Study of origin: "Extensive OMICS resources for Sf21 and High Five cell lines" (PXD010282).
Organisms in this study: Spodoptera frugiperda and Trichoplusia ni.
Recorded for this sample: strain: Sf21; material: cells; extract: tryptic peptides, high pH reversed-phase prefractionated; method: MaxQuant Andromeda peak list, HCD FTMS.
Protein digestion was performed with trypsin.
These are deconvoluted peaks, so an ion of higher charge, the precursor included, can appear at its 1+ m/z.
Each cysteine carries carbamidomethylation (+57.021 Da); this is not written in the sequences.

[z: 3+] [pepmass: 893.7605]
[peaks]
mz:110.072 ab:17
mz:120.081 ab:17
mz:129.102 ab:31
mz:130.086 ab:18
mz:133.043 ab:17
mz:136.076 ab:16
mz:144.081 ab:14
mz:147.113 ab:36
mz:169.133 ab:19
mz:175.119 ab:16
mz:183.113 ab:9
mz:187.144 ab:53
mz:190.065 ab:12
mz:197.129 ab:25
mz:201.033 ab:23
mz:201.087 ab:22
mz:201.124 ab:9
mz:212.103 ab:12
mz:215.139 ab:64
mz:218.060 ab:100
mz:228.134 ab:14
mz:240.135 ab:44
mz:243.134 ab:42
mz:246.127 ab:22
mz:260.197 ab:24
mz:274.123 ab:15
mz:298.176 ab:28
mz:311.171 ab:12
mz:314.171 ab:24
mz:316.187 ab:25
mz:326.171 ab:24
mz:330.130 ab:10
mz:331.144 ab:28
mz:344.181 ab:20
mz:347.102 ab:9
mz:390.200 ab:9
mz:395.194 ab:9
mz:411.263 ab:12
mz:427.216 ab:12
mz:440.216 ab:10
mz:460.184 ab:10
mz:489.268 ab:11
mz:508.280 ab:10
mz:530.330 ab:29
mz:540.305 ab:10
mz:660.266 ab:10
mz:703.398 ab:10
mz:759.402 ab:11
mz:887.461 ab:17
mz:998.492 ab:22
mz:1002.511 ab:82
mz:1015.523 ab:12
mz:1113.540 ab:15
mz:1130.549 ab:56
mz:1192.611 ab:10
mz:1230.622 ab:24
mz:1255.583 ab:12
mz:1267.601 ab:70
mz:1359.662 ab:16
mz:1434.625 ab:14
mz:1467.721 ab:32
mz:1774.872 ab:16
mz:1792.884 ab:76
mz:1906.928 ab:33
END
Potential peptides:
* GCLEAEINPVESIHDQGAGGN[+0.9840]GNVLK (prob. 95%)
PTMs: deamidation on N21; Monoisotopic mass: 2678.2606 Da; Precursor mass error: -0.3 ppm; Precursor neutral mass: 2678.260 Da; Residues whose order the peaks leave open: G1-C2, A5-E6, P9-E11, S12-I13, G17-A18, G19-N21, G22-V24
Fragment annotation:
218.060: b2
1792.884: y18
1267.601: y13
215.139: int LE-CO
1130.549: y12
243.134: int LE
147.113: y1
1906.928: y19
1467.721: y15
129.102: y1-H2O
530.330: y5
331.144: b3
197.129: int PV
326.171: int PVE
314.171: int LEA
260.197: y2
246.127: int CL-CO
201.087: int EA
998.492: y11-NH3
169.133: int PV-CO
130.086: y1-NH3
110.072: imm H
133.043: imm C(cam)
887.461: y10
1774.872: y18-H2O
274.123: int CL
228.134: int IN
1015.523: y11
190.065: a2
212.103: int NP
311.171: int NPV
759.402: y8
330.130: int EAE
440.216: int NPVE
460.184: b4
660.266: b6
183.113: int SI-H2O
201.124: int SI